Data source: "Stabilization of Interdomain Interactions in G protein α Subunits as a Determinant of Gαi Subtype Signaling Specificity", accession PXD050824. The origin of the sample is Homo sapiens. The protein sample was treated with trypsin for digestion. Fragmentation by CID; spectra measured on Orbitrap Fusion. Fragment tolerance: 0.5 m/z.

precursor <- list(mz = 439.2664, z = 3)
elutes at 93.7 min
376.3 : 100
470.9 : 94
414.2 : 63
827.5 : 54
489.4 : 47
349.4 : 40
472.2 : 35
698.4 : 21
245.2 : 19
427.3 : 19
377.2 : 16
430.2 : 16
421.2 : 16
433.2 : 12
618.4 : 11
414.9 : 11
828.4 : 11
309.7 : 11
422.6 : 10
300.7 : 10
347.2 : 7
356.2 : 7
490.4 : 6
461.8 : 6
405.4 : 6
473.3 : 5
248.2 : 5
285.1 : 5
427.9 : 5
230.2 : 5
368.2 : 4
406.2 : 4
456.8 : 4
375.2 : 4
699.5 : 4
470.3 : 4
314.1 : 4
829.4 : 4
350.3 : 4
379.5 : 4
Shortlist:
1. (tmt)-M(ox)LEAHIK(tmt) (confidence 0.98)
Theoretical neutral mass: 1314.7735 Da
Error: +2.9 ppm
Share of listed intensity explained: 47%
Backbone bonds with an ion: 3 of 6
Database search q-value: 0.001
Observed mass: 1314.777 Da
Fragment assignments: y2^2+ (245.2) | y4^2+ (349.4) | y1 (376.3) | b5^2+ or y5^2+ (414.2) | y2 (489.4) | b5 (827.5) | b5 isotope (828.4)